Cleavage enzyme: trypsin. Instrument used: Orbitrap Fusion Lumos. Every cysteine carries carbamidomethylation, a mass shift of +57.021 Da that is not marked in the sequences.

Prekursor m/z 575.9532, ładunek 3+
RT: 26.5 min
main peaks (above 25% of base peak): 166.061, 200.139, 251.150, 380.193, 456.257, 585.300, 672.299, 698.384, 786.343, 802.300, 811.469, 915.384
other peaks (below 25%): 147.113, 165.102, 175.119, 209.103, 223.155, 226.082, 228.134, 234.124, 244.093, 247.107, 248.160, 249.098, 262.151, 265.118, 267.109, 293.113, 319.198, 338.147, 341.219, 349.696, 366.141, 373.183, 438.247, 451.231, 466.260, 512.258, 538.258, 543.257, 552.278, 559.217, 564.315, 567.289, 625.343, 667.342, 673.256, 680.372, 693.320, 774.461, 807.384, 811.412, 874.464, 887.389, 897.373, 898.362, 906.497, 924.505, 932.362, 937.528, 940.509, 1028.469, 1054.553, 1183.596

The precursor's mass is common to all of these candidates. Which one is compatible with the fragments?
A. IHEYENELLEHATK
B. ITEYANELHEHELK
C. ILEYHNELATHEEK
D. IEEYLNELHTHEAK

IHEYENELLEHATK, labeled A. Matching the b and y ions to the spectrum gives 18 for A, 1 for B, 1 for C and 2 for D.

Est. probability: 99%
Peak annotations:
y1	147.113
int HA	209.103
a2	223.155
int EN-H2O	226.082
int EN	244.093
y2	248.160
int HE-H2O	249.098
b2	251.150
int EY-CO	265.118
int HE	267.109
int EY	293.113
y3	319.198
int EHA	338.147
y6++	349.696
b3	380.193
y4-H2O	438.247
int LEHA	451.231
y4	456.257
y13+++	538.258
b4	543.257
int HEYE	559.217
y5-H2O	567.289
y5	585.300
b5	672.299
y6-H2O	680.372
y6	698.384
b6	786.343
y7	811.469
a7	887.389
b7-H2O	897.373
b7-NH3	898.362
b7	915.384
y8	940.509
b8	1028.469
y9	1054.553
y10	1183.596